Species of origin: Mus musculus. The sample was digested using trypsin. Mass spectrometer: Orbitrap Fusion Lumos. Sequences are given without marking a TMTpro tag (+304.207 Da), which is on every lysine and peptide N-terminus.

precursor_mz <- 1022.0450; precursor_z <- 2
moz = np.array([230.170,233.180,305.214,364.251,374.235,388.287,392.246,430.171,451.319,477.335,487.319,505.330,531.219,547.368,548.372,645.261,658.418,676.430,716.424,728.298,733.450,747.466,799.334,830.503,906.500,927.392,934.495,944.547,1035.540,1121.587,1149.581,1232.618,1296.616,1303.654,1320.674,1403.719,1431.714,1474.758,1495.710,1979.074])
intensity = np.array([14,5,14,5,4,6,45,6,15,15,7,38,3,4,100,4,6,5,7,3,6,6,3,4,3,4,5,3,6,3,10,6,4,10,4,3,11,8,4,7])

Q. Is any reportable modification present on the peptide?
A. Yes, it has dioxidation on W5 and oxidation on M8.

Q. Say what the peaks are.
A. 451.319 -> y1 +K | 548.372 -> y2 +P | 676.430 -> y3 +Q | 747.466 -> y4 +A | 392.246 -> b1 +S | 505.330 -> b2 +L | 716.424 -> b4 +PN | 934.495 -> b5 +W(+31.99) | 1035.540 -> b6 +T | 1149.581 -> b7 +N | 1296.616 -> b8 +M(+15.99) | 1495.710 -> b10 +AQ | 658.418 -> y3-H2O | 830.503 -> y5-CH4SO | 944.547 -> y6-CH4SO | 1474.758 -> y10-CH4SO | 487.319 -> b2-H2O | 1232.618 -> b8-CH4SO | 1303.654 -> b9-CH4SO | 1431.714 -> b10-CH4SO | 364.251 -> a1 | 477.335 -> a2 | 906.500 -> a5 | 1121.587 -> a7 | 430.171 -> int(PNW(+31.99)) | 531.219 -> int(PNW(+31.99)T) | 645.261 -> int(PNW(+31.99)TN) | 305.214 -> whole tag

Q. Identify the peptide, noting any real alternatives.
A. SLPNW(+31.99)TNM(+15.99)AQPK [fairly confident]

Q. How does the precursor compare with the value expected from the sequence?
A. The calculated m/z is 1022.0449, so the error is +0.1 ppm.

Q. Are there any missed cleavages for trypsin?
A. Count: 0.

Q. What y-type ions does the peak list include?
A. y1, y2, y3 and y4.